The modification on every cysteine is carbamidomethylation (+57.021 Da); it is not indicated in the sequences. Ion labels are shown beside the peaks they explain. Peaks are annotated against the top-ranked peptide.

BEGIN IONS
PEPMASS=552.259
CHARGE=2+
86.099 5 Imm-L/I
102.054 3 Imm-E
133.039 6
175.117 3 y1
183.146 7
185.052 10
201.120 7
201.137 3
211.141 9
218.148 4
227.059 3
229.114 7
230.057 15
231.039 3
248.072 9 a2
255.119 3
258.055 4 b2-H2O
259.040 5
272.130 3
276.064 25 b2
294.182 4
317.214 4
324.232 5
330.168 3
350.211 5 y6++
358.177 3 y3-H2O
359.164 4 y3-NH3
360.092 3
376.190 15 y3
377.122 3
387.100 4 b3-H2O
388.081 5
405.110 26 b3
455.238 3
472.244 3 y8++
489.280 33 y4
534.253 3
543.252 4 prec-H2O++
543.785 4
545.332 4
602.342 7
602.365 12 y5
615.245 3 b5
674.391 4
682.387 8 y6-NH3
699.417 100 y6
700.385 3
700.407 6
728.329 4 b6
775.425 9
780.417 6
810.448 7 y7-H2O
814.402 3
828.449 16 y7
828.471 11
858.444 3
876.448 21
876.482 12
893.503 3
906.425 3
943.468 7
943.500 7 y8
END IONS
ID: CDEPILSNR, 0.99
Matched intensity: 58%
Protein's organism: Homo sapiens
Residues whose order the peaks leave open: S7-N8

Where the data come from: The sample under study is from Homo sapiens. Deep one-shot shotgun proteome profiling of a human induced pluripotent stem cell line using a two-meter monolithic silica C18 capillary column without prefractionation. Measurements were done in triplicate to build a customized protein database; there are no experimental groups. The sample: strain: induced pluripotent stem cell line 606A1, passage 46; material: cell lysate. The sample was digested using trypsin. The instrument used was TripleTOF 5600.